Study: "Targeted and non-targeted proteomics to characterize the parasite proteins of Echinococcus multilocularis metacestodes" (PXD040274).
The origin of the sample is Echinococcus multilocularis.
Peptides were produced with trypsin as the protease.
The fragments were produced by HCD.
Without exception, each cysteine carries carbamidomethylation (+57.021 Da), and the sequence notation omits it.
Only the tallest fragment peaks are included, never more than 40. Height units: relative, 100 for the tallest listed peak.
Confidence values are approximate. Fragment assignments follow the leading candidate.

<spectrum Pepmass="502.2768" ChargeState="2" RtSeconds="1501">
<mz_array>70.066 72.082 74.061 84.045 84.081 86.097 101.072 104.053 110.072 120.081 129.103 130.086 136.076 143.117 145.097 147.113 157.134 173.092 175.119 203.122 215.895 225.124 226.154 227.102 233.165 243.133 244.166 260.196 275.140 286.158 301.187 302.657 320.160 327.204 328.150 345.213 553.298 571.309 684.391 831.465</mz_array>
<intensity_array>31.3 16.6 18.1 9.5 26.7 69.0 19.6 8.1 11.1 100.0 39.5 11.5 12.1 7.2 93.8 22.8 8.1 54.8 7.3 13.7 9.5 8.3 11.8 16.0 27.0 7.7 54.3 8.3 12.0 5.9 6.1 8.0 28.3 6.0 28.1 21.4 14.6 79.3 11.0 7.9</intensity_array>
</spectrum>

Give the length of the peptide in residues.
It has 9 residues.

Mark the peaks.
y_1 +K (147.113) | y_2 +P (244.166) | y_3 +T (345.213) | y_5 +PE (571.309) | y_5^2+ (286.158) | y_6 +I (684.391) | y_7 +F (831.465) | b_2 +TA (173.092) | b_3 +F (320.160) | y_1-18 (129.103) | y_1-17 (130.086) | y_2-18 (226.154) | y_3-18 (327.204) | y_5-18 (553.298) | a_1 (74.061) | a_2 (145.097) | int. PE (227.102) | int. PET (328.150) | immonium P (70.066) | immonium E-18 (84.045) | immonium K-17 (84.081) | immonium L/I (86.097) | immonium F (120.081)

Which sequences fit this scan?
TAFIPETPK (0.99)

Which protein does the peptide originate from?
Expressed conserved protein (EmuJ_000154700, A0A087VZR9), residues 128 to 136.